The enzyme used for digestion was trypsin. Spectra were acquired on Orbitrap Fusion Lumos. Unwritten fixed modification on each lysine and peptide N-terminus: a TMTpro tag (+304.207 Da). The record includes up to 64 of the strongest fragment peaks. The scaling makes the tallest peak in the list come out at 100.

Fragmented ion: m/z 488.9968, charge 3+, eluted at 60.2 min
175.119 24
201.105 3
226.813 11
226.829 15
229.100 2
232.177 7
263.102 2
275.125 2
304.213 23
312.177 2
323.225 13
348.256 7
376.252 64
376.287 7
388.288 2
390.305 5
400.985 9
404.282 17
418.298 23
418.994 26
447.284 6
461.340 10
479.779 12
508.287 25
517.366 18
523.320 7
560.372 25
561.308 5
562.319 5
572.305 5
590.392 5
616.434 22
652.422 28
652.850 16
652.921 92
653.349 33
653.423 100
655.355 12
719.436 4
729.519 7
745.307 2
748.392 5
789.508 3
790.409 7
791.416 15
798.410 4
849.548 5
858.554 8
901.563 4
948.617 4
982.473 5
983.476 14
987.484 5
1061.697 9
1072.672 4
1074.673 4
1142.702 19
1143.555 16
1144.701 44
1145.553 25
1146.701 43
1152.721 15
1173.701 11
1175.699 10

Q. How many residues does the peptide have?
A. A total of 7 residues.

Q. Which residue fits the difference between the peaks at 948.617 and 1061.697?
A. Subtraction gives 113.080, which matches the residue mass of leucine or isoleucine (L/I) (113.084).

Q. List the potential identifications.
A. VLVIEKR
Est. probability: 0.99
Also possible: n/a

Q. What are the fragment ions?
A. 175.119 y(1); 304.213 y(2)++; 376.287 a(1); 404.282 b(1); 517.366 b(2); 590.392 y(2)-NH3; 616.434 b(3); 719.436 y(3)-NH3; 729.519 b(4); 849.548 y(4); 858.554 b(5); 948.617 y(5); 1061.697 y(6)